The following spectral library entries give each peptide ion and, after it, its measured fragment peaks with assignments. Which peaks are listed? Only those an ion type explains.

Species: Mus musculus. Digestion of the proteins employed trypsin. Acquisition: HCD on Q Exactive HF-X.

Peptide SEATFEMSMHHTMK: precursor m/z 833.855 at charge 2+
(120.08 14) "imm F"
(129.10 24) "y1-H2O"
(147.11 15) "y1"
(173.09 13) "AT internal"
(189.09 39) "a2"
(217.08 100) "b2"
(277.12 14) "FE internal"
(278.15 16) "y2"
(288.12 50) "b3"
(371.16 31) "b4-H2O"
(379.20 20) "y3"
(389.17 24) "b4"
(498.25 13) "y4-H2O"
(516.26 47) "y4"
(518.23 15) "b5-H2O"
(653.31 26) "y5"
(690.30 29) "y11++"
(716.81 13) "y12-H2O++"
(725.81 22) "y12++"
(824.85 27) "precursor-H2O++"
(871.39 48) "y7"
(1002.44 54) "y8"
(1113.46 19) "y9-H2O"
(1131.48 61) "y9"
(1278.54 49) "y10"
(1379.58 18) "y11"
Probability correct: 99%